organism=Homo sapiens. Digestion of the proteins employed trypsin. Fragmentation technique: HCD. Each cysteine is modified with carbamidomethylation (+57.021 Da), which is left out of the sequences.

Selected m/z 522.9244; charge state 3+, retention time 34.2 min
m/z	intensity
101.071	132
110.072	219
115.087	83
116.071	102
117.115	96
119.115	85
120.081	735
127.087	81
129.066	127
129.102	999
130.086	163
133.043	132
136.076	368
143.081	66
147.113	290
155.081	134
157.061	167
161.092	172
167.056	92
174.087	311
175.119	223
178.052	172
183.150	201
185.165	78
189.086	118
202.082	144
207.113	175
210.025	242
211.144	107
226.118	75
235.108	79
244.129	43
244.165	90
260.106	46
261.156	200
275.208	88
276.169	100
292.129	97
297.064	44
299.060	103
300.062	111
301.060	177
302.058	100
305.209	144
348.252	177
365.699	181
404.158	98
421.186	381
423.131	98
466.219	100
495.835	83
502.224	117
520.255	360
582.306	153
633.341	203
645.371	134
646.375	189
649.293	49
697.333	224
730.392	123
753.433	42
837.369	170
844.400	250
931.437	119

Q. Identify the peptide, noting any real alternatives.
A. TSFKGDSGGPLVCNK
Probability: 99%
Next best: none found

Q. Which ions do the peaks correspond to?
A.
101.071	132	none
110.072	219	none
115.087	83	none
116.071	102	none
117.115	96	none
119.115	85	none
120.081	735	immonium F
127.087	81	none
129.066	127	none
129.102	999	y1-H2O
130.086	163	y1-NH3
133.043	132	immonium C(cam)
136.076	368	none
143.081	66	none
147.113	290	y1
155.081	134	none
157.061	167	none
161.092	172	a2
167.056	92	none
174.087	311	none
175.119	223	none
178.052	172	none
183.150	201	none
185.165	78	none
189.086	118	b2
202.082	144	int. SGG
207.113	175	none
210.025	242	none
211.144	107	none
226.118	75	none
235.108	79	none
244.129	43	y2-NH3
244.165	90	none
260.106	46	none
261.156	200	y2
275.208	88	none
276.169	100	none
292.129	97	none
297.064	44	none
299.060	103	none
300.062	111	none
301.060	177	none
302.058	100	none
305.209	144	none
348.252	177	none
365.699	181	y6^2
404.158	98	y3-NH3
421.186	381	y3
423.131	98	none
466.219	100	none
495.835	83	none
502.224	117	none
520.255	360	y4
582.306	153	none
633.341	203	y5
645.371	134	none
646.375	189	none
649.293	49	none
697.333	224	none
730.392	123	y6
753.433	42	none
837.369	170	b9
844.400	250	none
931.437	119	none